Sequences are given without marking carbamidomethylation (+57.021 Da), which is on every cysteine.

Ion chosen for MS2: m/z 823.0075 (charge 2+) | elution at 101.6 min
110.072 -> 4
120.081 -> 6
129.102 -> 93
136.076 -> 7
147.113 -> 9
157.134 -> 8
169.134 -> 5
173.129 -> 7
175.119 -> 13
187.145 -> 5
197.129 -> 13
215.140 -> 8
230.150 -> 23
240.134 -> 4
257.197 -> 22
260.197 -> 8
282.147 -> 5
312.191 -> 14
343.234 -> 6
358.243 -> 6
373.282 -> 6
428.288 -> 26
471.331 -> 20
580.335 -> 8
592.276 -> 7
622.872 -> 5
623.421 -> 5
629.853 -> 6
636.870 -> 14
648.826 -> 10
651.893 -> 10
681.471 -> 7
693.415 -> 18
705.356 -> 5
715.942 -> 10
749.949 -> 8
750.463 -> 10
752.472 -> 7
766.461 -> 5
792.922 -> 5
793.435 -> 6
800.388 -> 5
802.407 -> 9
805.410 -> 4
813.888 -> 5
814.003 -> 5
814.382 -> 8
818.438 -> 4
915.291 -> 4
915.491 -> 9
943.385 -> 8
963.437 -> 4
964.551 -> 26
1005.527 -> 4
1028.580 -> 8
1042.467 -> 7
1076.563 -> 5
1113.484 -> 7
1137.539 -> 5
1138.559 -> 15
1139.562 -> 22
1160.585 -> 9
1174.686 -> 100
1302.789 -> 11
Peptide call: ITKKPIPDEHLILK
How sure: 0.99
Mods: none | Elemental formula: C77H133N19O20 | Explained intensity: 63% | Protein match: Protein transport protein Sec31A (SEC31A, O94979) | Location: 1107-1120 | Organism: Homo sapiens
Assignments:
110.072 -> 4 [imm(H)]
120.081 -> 6 [unassigned]
129.102 -> 93 [y1-H2O]
136.076 -> 7 [unassigned]
147.113 -> 9 [y1]
157.134 -> 8 [unassigned]
169.134 -> 5 [unassigned]
173.129 -> 7 [unassigned]
175.119 -> 13 [unassigned]
187.145 -> 5 [a2]
197.129 -> 13 [b2-H2O]
215.140 -> 8 [b2]
230.150 -> 23 [int TK]
240.134 -> 4 [unassigned]
257.197 -> 22 [int KK]
260.197 -> 8 [y2]
282.147 -> 5 [unassigned]
312.191 -> 14 [unassigned]
343.234 -> 6 [b3]
358.243 -> 6 [int TKK]
373.282 -> 6 [y3]
428.288 -> 26 [unassigned]
471.331 -> 20 [b4]
580.335 -> 8 [b10++]
592.276 -> 7 [int PDEHL]
622.872 -> 5 [unassigned]
623.421 -> 5 [y5]
629.853 -> 6 [unassigned]
636.870 -> 14 [b11++]
648.826 -> 10 [unassigned]
651.893 -> 10 [y11++]
681.471 -> 7 [b6]
693.415 -> 18 [b12++]
705.356 -> 5 [int PDEHLI]
715.942 -> 10 [y12++]
749.949 -> 8 [b13++]
750.463 -> 10 [unassigned]
752.472 -> 7 [y6]
766.461 -> 5 [y13++]
792.922 -> 5 [unassigned]
793.435 -> 6 [unassigned]
800.388 -> 5 [unassigned]
802.407 -> 9 [unassigned]
805.410 -> 4 [unassigned]
813.888 -> 5 [unassigned]
814.003 -> 5 [prec-H2O++]
814.382 -> 8 [unassigned]
818.438 -> 4 [unassigned]
915.291 -> 4 [unassigned]
915.491 -> 9 [unassigned]
943.385 -> 8 [unassigned]
963.437 -> 4 [unassigned]
964.551 -> 26 [y8]
1005.527 -> 4 [unassigned]
1028.580 -> 8 [unassigned]
1042.467 -> 7 [unassigned]
1076.563 -> 5 [unassigned]
1113.484 -> 7 [unassigned]
1137.539 -> 5 [unassigned]
1138.559 -> 15 [unassigned]
1139.562 -> 22 [unassigned]
1160.585 -> 9 [unassigned]
1174.686 -> 100 [y10]
1302.789 -> 11 [y11]

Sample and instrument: Sample source (organism): Homo sapiens. Sample conditions: strain: HCC1937; material: cells; extract: HLA class I bound peptides (immunoprecipitation); method: Q Exactive. Fragmentation technique: HCD.